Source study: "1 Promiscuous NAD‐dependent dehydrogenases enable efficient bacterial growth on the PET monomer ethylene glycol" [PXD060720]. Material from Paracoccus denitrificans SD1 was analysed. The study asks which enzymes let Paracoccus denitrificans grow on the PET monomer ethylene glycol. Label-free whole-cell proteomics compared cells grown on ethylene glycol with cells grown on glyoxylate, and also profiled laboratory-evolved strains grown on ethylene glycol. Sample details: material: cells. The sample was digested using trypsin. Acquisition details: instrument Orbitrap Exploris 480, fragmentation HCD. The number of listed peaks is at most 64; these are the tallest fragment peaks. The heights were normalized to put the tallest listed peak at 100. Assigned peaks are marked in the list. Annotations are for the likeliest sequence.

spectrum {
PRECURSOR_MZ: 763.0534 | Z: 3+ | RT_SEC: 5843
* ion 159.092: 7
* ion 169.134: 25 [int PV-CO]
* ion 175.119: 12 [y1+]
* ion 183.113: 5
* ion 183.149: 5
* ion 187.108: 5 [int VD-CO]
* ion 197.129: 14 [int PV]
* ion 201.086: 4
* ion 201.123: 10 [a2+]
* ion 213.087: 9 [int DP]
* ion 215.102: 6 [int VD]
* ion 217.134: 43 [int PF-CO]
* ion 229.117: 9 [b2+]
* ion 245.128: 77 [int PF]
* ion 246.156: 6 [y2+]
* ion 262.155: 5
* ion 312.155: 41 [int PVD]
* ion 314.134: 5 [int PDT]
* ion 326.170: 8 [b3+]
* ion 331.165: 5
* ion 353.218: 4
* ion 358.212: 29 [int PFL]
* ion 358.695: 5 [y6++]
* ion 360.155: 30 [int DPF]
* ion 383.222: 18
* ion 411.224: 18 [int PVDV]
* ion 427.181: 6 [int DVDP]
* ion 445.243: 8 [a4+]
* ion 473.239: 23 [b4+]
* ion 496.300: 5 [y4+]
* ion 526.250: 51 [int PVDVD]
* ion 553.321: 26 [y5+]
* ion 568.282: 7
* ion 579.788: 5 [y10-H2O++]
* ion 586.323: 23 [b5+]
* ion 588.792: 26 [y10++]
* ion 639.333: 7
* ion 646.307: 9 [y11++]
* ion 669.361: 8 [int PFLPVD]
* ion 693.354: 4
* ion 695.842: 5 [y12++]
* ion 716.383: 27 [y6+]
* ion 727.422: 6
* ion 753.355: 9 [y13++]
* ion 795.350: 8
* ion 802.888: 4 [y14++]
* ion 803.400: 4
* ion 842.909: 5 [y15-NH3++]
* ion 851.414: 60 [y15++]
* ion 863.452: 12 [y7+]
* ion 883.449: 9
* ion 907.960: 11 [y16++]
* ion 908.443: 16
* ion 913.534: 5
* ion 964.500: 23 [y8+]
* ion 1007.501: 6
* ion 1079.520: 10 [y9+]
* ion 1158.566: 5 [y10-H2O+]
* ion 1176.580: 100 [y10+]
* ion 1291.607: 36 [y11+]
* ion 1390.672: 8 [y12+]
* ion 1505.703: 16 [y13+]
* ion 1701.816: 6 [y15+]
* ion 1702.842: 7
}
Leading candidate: IDPFLPVDVDPDTFYGLHAR (secure)
Mods: none
Molecular formula: C107H155N25O31
Theoretical neutral mass: 2286.1321 Da
Mass error: +2.7 ppm
Matched intensity: 87%
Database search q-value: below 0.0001
Protein: TonB-dependent siderophore receptor (Pden_4373, A1BA93)
Location: 291-310
Taxon: Paracoccus denitrificans
Stretches of unproven order: I1-D2, L17-H18